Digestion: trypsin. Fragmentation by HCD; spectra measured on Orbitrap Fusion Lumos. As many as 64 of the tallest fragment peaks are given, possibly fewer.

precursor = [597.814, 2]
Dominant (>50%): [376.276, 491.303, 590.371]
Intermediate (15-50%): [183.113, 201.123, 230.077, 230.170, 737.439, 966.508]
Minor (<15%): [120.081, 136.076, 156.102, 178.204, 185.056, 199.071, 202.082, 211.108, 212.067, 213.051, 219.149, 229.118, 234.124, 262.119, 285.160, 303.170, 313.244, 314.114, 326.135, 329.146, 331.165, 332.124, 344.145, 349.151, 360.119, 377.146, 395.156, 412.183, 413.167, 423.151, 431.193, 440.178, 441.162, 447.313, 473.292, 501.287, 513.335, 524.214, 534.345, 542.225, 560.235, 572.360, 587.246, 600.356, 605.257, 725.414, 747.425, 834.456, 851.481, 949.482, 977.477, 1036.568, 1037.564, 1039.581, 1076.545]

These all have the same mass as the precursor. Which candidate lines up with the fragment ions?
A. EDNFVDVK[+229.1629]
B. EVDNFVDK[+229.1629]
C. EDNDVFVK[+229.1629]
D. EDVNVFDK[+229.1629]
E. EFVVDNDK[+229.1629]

The peptide is EVDNFVDK[+229.1629] (B).

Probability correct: 99%
Annotated peaks: 120.081 imm(F); 201.123 a2; 202.082 int. DN-CO; 211.108 b2-H2O; 229.118 b2; 230.077 int. DN; 230.170 intact tag; 234.124 int. NF-CO; 262.119 int. NF; 326.135 b3-H2O; 329.146 int. VDN; 344.145 b3; 376.276 y1; 377.146 int. DNF; 440.178 b4-H2O; 441.162 b4-NH3; 473.292 y2-H2O; 491.303 y2; 572.360 y3-H2O; 587.246 b5-H2O; 590.371 y3; 605.257 b5; 737.439 y4; 834.456 y5-NH3; 851.481 y5; 949.482 y6-NH3; 966.508 y6